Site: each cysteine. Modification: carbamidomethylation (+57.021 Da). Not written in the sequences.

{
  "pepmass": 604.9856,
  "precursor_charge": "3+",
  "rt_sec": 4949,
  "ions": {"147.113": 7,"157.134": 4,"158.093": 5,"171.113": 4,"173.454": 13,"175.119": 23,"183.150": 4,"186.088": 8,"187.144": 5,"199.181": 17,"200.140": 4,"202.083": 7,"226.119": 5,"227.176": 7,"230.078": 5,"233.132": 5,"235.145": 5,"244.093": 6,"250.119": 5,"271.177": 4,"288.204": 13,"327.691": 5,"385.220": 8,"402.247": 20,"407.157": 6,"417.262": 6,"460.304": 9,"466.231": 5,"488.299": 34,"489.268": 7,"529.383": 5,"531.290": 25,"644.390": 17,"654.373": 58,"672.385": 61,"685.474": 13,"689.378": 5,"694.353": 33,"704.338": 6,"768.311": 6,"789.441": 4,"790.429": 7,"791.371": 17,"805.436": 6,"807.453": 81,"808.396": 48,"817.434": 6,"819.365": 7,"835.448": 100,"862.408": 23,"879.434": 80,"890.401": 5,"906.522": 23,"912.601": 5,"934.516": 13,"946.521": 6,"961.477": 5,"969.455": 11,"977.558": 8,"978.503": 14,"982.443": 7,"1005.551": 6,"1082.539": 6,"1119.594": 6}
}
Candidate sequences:
1. RLFAPSYVANYENLR [0.99]
PTMs: none
Elemental formula: C83H125N23O23
Calculated mass: 1811.9319 Da
Precursor mass error: +1.7 ppm
Source protein: Outer membrane autotransporter barrel domain protein (HMPREF0397_0489, D5RBA4)
Protein positions: 590-604
Organism: Fusobacterium nucleatum
What each peak is: y1-NH3 = 158.093 | int(VA) = 171.113 | y1 = 175.119 | int(AN) = 186.088 | int(EN) = 244.093 | y2-NH3 = 271.177 | y2 = 288.204 | b6-H2O^2 = 327.691 | y3-NH3 = 385.220 | y3 = 402.247 | int(NYE) = 407.157 | b3 = 417.262 | a4 = 460.304 | y12^3 = 466.231 | b4 = 488.299 | y4 = 531.290 | a6 = 644.390 | b6-H2O = 654.373 | b6 = 672.385 | y5 = 694.353 | y6-NH3 = 791.371 | a7 = 807.453 | y6 = 808.396 | b7-H2O = 817.434 | b7 = 835.448 | y7-NH3 = 862.408 | y7 = 879.434 | a8 = 906.522 | b8 = 934.516 | y8-NH3 = 961.477 | a9 = 977.558 | y8 = 978.503 | b9 = 1005.551 | b10 = 1119.594

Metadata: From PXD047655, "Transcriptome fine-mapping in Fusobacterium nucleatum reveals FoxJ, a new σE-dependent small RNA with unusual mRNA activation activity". Origin (species): Fusobacterium nucleatum subsp. nucleatum ATCC 23726. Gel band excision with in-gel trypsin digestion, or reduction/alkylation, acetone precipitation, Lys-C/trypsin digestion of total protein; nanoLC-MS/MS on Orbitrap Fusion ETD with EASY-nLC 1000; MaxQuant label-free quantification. Conditions of this sample: strain: ATCC 23726; material: cells; genome: NZ_CP028109.1. Cleaved with trypsin. Run on Orbitrap Fusion, fragmented with HCD.